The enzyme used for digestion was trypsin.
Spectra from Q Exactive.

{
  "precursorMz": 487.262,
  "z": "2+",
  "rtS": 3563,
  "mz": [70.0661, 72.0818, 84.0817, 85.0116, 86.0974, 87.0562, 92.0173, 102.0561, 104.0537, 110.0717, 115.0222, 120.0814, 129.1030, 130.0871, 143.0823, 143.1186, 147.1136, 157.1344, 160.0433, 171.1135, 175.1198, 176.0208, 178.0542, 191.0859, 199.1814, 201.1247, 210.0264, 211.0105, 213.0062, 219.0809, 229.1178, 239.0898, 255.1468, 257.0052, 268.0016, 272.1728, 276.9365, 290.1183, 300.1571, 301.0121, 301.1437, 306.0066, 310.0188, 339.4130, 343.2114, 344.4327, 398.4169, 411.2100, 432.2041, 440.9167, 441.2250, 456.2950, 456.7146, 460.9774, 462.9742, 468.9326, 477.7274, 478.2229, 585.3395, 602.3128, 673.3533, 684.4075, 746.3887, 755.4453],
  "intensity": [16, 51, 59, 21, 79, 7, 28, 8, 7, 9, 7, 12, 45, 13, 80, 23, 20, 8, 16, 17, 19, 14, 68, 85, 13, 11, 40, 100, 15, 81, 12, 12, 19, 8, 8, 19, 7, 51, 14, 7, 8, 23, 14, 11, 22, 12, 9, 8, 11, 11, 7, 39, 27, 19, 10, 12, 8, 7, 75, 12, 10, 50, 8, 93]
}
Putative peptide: SMAVELAPR
Posterior probability: 0.99
Could also be: none
Elemental formula: C41H72N12O13S; Explained intensity: 48%; Backbone bonds with an ion: 7 of 8; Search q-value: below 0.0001; Order not fixed by the main ion series: S1-M2
Labelled peaks:
70.0661	Imm-P
72.0818	Imm-V
86.0974	Imm-L/I
102.0561	Imm-E
104.0537	Imm-M
143.1186	internal AV-CO
171.1135	internal AV
175.1198	y1
191.0859	a2
201.1247	internal VE-CO
219.0809	b2
229.1178	internal VE
255.1468	y2-NH3
272.1728	y2
290.1183	b3
300.1571	internal AVE
343.2114	y3
456.2950	y4
585.3395	y5
684.4075	y6
755.4453	y7